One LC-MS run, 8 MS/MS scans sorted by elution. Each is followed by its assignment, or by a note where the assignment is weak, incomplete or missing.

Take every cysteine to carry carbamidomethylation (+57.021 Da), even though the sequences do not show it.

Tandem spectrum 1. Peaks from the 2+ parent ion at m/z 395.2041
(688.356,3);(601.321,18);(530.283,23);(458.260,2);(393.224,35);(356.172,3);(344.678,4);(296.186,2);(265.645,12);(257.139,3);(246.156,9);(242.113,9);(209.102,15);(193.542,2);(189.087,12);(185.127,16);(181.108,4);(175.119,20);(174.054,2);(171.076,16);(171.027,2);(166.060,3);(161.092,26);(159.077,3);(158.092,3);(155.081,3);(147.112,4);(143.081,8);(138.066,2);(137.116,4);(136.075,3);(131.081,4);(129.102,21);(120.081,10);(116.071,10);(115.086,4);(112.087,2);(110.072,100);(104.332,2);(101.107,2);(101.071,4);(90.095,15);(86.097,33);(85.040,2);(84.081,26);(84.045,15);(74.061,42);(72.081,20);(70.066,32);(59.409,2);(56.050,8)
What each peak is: y1 175.119 | y2 246.156 | y3 393.224 | y4 530.283 | y4^2 265.645 | y5 601.321 | y6 688.356 | y6^2 344.678 | b2 189.087 | y1-NH3 158.092 | b2-H2O 171.076 | b3-H2O 242.113 | a1 74.061 | a2 161.092 | internal SA-CO 131.081 | internal SA 159.077 | internal AH-CO 181.108 | internal AH 209.102 | internal AHF 356.172 | immonium H 110.072 | immonium R-NH3 112.087 | immonium F 120.081
Best match: TSAHFAR (confidence 0.99)
Formula: C34H52N12O10
Calculated mass: 788.3929 Da
Intensity explained: 60%
Bond coverage: 6 of 6
Source protein: Ankyrin repeat domain-containing protein 13A (ANKRD13A, Q8IZ07)

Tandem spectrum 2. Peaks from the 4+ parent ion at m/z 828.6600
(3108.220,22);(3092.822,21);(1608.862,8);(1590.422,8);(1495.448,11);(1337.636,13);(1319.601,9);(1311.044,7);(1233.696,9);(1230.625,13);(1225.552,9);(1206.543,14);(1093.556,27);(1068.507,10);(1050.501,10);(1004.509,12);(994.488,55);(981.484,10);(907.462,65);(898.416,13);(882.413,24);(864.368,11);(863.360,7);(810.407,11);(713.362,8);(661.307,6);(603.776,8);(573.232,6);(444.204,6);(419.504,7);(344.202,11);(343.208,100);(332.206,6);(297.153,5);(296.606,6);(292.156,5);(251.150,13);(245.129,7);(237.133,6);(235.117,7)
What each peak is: y3 343.208 | y7 713.362 | y8 810.407 | y9 907.462 | y10 994.488 | y11 1093.556 | y12 1230.625 | b2 245.129 | b3 344.202 | b13 1337.636 | b12-H2O 1206.543 | b12-H2O^2 603.776 | b17-NH3^2 882.413 | internal PH 235.117 | internal HV 237.133 | internal LH 251.150 | internal PAQ 297.153
Best match: FPVPHNGSSEATLPAQM(+15.99)STLHVSPPPSADPAR (confidence 0.90)
Formula: C144H223N41O47S
Calculated mass: 3310.6041 Da
Intensity explained: 64%
Bond coverage: 10 of 31
Source protein: PDZ and LIM domain protein 4 (PDLIM4, P50479)

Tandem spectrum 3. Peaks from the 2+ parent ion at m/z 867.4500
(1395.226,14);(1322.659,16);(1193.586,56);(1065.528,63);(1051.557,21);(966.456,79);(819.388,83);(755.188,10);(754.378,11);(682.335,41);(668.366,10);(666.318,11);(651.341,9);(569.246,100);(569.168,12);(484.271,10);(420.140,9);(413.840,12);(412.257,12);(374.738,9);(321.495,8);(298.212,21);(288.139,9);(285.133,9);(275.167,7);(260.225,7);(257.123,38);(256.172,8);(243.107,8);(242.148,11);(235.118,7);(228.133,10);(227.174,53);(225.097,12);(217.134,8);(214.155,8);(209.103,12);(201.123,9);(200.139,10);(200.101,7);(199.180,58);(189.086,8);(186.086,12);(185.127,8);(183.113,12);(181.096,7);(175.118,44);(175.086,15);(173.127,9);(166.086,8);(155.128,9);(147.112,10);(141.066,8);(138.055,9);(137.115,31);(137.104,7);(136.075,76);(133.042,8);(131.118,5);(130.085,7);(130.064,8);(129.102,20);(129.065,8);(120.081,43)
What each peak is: y1 175.118 | y4 569.246 | y5 682.335 | y6 819.388 | y7 966.456 | y8 1065.528 | y9 1193.586 | b2 227.174 | b3 298.212 | b4 412.257 | b6 668.366 | b9 1051.557 | b6-NH3 651.341 | a2 199.180 | internal IS-CO 173.127 | internal IS-H2O 183.113 | internal LA 185.127 | internal AN 186.086 | internal QV-CO 200.139 | internal IS 201.123 | internal QV 228.133 | internal NQ 243.107 | internal QQ 257.123 | internal FH 285.133 | immonium F 120.081 | immonium C(cam) 133.042
Best match: LLANQQVFHISCFR via the M+1 peak (confidence 0.90)
Formula: C78H121N23O20S
Calculated mass: 1731.8879 Da
Intensity explained: 64%
Bond coverage: 10 of 13
Source protein: LIM domain and actin-binding protein 1 (LIMA1, Q9UHB6)

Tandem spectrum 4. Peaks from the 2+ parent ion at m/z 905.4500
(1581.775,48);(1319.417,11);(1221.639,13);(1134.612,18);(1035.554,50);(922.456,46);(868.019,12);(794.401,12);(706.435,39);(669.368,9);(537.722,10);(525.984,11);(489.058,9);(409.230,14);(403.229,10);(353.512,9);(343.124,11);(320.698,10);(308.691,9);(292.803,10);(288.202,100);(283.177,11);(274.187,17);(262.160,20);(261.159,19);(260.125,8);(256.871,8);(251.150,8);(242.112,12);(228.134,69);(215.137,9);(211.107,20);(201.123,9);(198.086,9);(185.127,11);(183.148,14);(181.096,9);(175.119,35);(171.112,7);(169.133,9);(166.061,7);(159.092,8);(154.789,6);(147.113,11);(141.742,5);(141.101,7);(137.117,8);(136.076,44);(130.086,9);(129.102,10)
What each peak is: y1 175.119 | y2 288.202 | y3 403.229 | y6 794.401 | y7 922.456 | y8 1035.554 | y9 1134.612 | y10 1221.639 | y14 1581.775 | b2 228.134 | b2-NH3 211.107 | immonium Y 136.076
Best match: VQSGSESVIQEYVDLR via the M+1 peak (confidence 0.90)
Formula: C77H125N21O29
Calculated mass: 1807.8952 Da
Intensity explained: 53%
Bond coverage: 9 of 15
Source protein: Plectin (PLEC, Q15149)

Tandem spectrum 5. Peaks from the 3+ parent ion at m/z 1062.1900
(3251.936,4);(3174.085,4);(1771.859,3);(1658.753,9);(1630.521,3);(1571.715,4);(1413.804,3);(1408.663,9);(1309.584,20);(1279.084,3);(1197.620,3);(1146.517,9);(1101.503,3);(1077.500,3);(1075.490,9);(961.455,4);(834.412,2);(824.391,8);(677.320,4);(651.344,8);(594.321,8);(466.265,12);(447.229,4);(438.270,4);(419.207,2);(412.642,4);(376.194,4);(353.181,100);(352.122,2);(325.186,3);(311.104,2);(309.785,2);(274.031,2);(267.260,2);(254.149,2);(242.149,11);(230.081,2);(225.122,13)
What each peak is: y4 376.194 | y5 447.229 | y7 677.320 | y8 824.391 | y9 961.455 | y10 1075.490 | y11 1146.517 | y12 1309.584 | y13 1408.663 | y14 1571.715 | y15 1658.753 | y16 1771.859 | y21^2 1101.503 | b2 242.149 | b12 1197.620 | b2-NH3 225.122 | b3-NH3 353.181 | b4-NH3 466.265 | b5-NH3 594.321 | b6-NH3 651.344
Best match: QLQLQGGSGLNTGSALSYVYANHFTEAGGSR via the M+1 peak (confidence 0.90)
Formula: C137H211N41O47
Calculated mass: 3182.5381 Da
Intensity explained: 83%
Bond coverage: 15 of 30
Source protein: Collagen alpha-3(VI) chain (COL6A3, P12111)

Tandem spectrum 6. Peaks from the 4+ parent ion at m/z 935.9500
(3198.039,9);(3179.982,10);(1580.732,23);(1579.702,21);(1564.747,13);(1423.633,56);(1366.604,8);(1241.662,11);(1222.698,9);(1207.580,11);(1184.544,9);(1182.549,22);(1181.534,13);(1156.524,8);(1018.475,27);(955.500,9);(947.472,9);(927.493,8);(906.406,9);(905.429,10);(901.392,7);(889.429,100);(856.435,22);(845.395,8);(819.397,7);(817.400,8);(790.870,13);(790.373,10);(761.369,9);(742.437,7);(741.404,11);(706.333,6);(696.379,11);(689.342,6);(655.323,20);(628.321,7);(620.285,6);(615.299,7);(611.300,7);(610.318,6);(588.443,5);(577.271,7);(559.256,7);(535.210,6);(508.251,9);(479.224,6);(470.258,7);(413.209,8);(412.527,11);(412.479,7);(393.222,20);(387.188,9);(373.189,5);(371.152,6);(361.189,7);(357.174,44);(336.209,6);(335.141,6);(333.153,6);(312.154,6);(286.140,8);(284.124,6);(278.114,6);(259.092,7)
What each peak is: y3 393.222 | y4 508.251 | y5 655.323 | y7 889.429 | y8 1018.475 | y9 1181.534 | y11 1366.604 | y12 1423.633 | y14 1579.702 | y14^2 790.373 | b3 357.174 | b4 470.258 | b6 628.321 | b7 741.404 | b8 856.435 | b9 955.500 | b6-H2O 610.318 | b6-NH3 611.300 | internal EE 259.092 | internal NY 278.114 | internal GLD 286.140 | internal QVAN 413.209 | y14^2 iso1 790.870
Best match: IQDLTGLDVSTAEELQVANYGVGGQYEPHFDFAR via the M+1 peak (confidence 0.35); IQDLTGLDVSTAEELQVAN(+0.98)YGVGGQYEPHFDFAR (confidence 0.25); IQDLTGLDVSTAEELQ(+0.98)VANYGVGGQYEPHFDFAR (confidence 0.25)
Source protein: Prolyl 4-hydroxylase subunit alpha-1 (P4HA1, P13674)

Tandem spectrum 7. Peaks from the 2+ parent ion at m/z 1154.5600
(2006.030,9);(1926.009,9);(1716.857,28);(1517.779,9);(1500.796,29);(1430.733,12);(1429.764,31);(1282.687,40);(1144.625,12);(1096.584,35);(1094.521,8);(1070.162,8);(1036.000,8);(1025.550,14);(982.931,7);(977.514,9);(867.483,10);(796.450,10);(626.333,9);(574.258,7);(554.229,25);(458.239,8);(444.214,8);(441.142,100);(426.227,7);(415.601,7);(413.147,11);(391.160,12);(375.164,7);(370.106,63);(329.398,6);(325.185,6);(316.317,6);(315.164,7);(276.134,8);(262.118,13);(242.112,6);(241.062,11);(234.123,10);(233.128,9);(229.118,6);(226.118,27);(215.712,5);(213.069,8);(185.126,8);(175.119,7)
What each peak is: y1 175.119 | y3 426.227 | y5 626.333 | y7 796.450 | y8 867.483 | y10 1025.550 | y11 1096.584 | y13 1282.687 | y14 1429.764 | y15 1500.796 | y17 1716.857 | b2 262.118 | b3 391.160 | b5-NH3 574.258 | a2 234.123
Best match: NFESLSEAFSVASAAAVLSHNR via the M+1 peak (confidence 0.90)
Formula: C100H155N29O34
Calculated mass: 2306.1291 Da
Intensity explained: 38%
Bond coverage: 13 of 21
Source protein: Dolichyl-diphosphooligosaccharide--protein glycosyltransferase subunit 2 (RPN2, P04844)

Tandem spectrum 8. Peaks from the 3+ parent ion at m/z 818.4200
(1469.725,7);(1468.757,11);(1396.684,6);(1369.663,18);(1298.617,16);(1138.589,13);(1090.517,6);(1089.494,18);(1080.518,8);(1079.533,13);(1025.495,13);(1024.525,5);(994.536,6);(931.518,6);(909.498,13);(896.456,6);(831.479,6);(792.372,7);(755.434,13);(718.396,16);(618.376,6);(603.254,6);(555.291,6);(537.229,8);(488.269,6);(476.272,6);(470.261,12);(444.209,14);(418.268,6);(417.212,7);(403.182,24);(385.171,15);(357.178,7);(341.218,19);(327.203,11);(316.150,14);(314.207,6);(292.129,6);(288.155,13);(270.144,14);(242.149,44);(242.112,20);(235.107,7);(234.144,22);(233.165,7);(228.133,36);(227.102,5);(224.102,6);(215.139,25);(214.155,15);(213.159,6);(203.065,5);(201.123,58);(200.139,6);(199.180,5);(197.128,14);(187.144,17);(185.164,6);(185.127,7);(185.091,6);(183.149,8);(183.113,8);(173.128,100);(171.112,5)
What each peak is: y2 234.144 | y4 418.268 | y6 618.376 | y7 755.434 | y10 1138.589 | y11 1298.617 | y12 1369.663 | b2 201.123 | b3 288.155 | b4 403.182 | y16-NH3^2 896.456 | b2-H2O 183.113 | b3-H2O 270.144 | b4-H2O 385.171 | a2 173.128 | internal LSD 316.150 | internal VQV 327.203 | internal QIV 341.218 | internal DIQ 357.178 | internal SDIQ 444.209 | internal DIQI 470.261
Best match: SLSDIQIVQVACGYYHSLALSK via the M+1 peak (confidence 0.50); SLSDIQIVQ(+0.98)VACGYYHSLALSK (confidence 0.20); SLSDIQ(+0.98)IVQVACGYYHSLALSK (confidence 0.20)
Source protein: Probable E3 ubiquitin-protein ligase HERC4 (HERC4, Q5GLZ8)

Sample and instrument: Taxon: Homo sapiens. The study compares proteomes of primary endometrial stromal cells to understand the molecular changes of endometriosis. Ectopic stromal cells from endometriotic lesions, eutopic stromal cells from women with endometriosis and eutopic stromal cells from control women were cultured and quantified against a spike-in SILAC standard. Each sample was fractionated and measured in several runs. Sample details: material: eutopic endometrial stromal cells; clinical group: control (no endometriosis); method: SILAC spike-in standard, Q Exactive LC-MS/MS. Peptides were generated by digestion with trypsin. Note that fragmentation was by HCD.